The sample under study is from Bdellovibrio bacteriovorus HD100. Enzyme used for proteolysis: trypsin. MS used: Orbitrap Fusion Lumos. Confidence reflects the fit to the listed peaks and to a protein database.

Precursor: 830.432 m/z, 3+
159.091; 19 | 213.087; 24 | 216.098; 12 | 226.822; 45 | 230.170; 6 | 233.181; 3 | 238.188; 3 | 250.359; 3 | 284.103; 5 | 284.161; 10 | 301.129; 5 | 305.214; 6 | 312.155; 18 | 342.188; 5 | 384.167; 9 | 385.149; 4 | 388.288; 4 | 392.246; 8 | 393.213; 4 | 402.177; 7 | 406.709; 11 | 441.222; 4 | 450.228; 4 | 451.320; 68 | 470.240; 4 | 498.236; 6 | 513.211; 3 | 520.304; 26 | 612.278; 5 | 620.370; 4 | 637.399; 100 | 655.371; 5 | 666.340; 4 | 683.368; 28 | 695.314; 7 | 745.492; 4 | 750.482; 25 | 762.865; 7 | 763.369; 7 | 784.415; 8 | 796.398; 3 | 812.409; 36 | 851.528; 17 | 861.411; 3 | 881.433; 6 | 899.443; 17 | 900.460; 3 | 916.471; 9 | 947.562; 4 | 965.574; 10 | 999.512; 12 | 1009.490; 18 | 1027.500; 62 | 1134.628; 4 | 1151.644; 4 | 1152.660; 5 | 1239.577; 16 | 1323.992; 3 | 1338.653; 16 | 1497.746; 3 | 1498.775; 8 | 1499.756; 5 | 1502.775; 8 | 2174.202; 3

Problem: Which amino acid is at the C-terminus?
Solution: K (lysine).

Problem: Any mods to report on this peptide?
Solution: Yes, this peptide carries a TMTpro tag on the N-terminus and a TMTpro tag on K15.

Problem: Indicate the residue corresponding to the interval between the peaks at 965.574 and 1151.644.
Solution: The gap amounts to 186.070; the matching residue is tryptophan (W) at residue mass 186.079.

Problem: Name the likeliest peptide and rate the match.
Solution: [+304.2071]-SQYESQPDVWNTLWK[+304.2071]
ID confidence: 90%
Alternative assignments: none found

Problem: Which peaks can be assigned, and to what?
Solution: 637.399 -> y2 | 451.320 -> y1 | 1027.500 -> b6 | 812.409 -> b4 | 683.368 -> b3 | 520.304 -> b2 | 750.482 -> y3 | 213.087 -> PD internal | 159.091 -> imm. W | 1009.490 -> b6-H2O | 312.155 -> PDV internal | 899.443 -> b5 | 851.528 -> y4 | 1338.653 -> b9 | 1239.577 -> b8 | 999.512 -> a6 | 216.098 -> SQ internal | 965.574 -> y5 | 384.167 -> WNT-H2O internal | 784.415 -> a4 | 392.246 -> b1 | 402.177 -> WNT internal | 305.214 -> whole tag | 498.236 -> PDVW internal | 881.433 -> b5-H2O | 655.371 -> a3 | 612.278 -> PDVWN internal | 301.129 -> WN internal | 1134.628 -> y6-NH3 | 1151.644 -> y6 | 620.370 -> y2-NH3 | 947.562 -> y5-H2O | 666.340 -> b3-NH3

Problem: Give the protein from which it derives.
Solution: Hydrolase, alpha/beta fold family (pcbD, Q6MRP5), residues 152 to 166.

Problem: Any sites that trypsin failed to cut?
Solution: No site was missed.

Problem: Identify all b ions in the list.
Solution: b1, b2, b3, b4, b5, b6, b8 and b9.

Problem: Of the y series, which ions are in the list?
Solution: y1, y2, y3, y4, y5 and y6.